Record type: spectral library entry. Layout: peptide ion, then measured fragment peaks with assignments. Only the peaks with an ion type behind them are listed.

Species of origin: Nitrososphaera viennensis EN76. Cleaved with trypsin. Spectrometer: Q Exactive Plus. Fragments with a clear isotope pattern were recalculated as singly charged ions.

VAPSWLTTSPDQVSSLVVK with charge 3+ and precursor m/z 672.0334
143.118 28 a2
147.113 17 y1
157.097 7 PS-CO internal
159.092 19 imm(W)
171.113 26 b2
185.092 24 PS internal
213.087 29 PD internal
246.181 27 y2
288.155 7 SSL internal
341.145 36 PDQ internal
345.249 11 y3
353.161 21 PSW-H2O internal
371.171 28 PSW internal
387.225 13 VSSL internal
428.178 6 SPDQ internal
440.214 6 PDQV internal
484.255 22 PSWL internal
545.366 13 y5
585.299 9 PSWLT internal
632.398 100 y6
654.359 10 b6
731.467 45 y7
842.504 10 y8-NH3
859.524 26 y8
974.552 19 y9
1054.582 15 y10-NH3
1071.604 97 y10
1158.635 32 y11
1259.688 7 y12
Confidence in the match: 0.99

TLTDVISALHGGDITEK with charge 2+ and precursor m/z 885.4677
129.103 17 y1-H2O
130.086 9 y1-NH3
147.113 19 y1
187.144 76 a2
215.139 59 b2
217.082 11 TD internal
258.146 7 y2-H2O
276.156 11 y2
316.151 19 TDV internal
316.187 8 b3
330.166 4 LTD internal
377.203 16 y3
413.205 14 b4-H2O
429.235 10 LTDV internal
431.213 39 b4
490.288 16 y4
502.286 20 a5
512.271 30 b5-H2O
530.283 27 b5
719.357 61 y7
783.420 5 b8-H2O
856.415 68 y8
969.503 35 y9
1040.541 30 y10
1109.565 4 y11-H2O
1127.571 100 y11
1240.654 84 y12
1280.644 8 b13
1339.734 5 y13
1393.741 5 b14
1454.752 18 y14
1555.794 29 y15
1769.932 55 parent
Confidence in the match: 0.99

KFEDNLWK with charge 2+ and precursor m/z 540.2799
84.081 100 imm(K-NH3)
86.097 15 imm(L/I)
101.108 7 a1
102.056 1 imm(E)
120.081 3 imm(F)
129.102 63 y1-H2O
130.086 15 y1-NH3
147.113 24 y1
159.092 36 imm(W)
249.126 1 FE-CO internal
259.146 1 b2-NH3
277.118 1 FE internal
316.163 1 y2-NH3
333.191 13 y2
359.121 2 EDN internal
472.204 3 EDNL internal
506.191 2 FEDN internal
520.240 2 b4
560.319 2 y4
617.254 3 b5-NH3
675.346 1 y5
719.369 1 a6
730.336 4 b6-NH3
747.365 6 b6
804.383 12 y6
951.460 13 y7
Confidence in the match: 0.99

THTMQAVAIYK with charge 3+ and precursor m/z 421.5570
129.103 30 y1-H2O
147.113 17 y1
239.113 44 b2
310.176 100 y2
494.297 40 y4
599.262 21 b5
670.297 18 b6
Confidence in the match: 0.99